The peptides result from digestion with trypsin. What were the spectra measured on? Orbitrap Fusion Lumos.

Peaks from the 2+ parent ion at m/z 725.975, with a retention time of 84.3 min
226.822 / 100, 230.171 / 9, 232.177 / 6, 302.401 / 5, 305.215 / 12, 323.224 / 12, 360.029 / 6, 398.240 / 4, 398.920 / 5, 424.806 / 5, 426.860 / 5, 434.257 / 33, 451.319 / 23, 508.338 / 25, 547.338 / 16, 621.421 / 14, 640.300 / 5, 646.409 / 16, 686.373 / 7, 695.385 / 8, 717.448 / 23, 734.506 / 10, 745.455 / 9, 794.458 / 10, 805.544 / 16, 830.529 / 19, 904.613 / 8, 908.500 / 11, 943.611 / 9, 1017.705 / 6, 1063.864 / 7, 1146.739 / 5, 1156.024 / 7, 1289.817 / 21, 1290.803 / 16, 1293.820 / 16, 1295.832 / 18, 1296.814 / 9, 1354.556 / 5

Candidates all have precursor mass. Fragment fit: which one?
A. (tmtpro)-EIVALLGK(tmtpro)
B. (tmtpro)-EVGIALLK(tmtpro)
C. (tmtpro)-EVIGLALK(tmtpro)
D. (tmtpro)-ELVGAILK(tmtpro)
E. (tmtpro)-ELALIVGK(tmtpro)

A ((tmtpro)-EIVALLGK(tmtpro)). b and y ions that find a matching peak: 13 for A, 3 for B, 5 for C, 7 for D and 7 for E.

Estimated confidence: 0.99
Fragment annotation: 305.22 = cleaved tag | 434.26 = b1 | 451.32 = y1 | 508.34 = y2 | 547.34 = b2 | 621.42 = y3 | 646.41 = b3 | 717.45 = b4 | 734.51 = y4 | 805.54 = y5 | 830.53 = b5 | 904.61 = y6 | 943.61 = b6 | 1017.71 = y7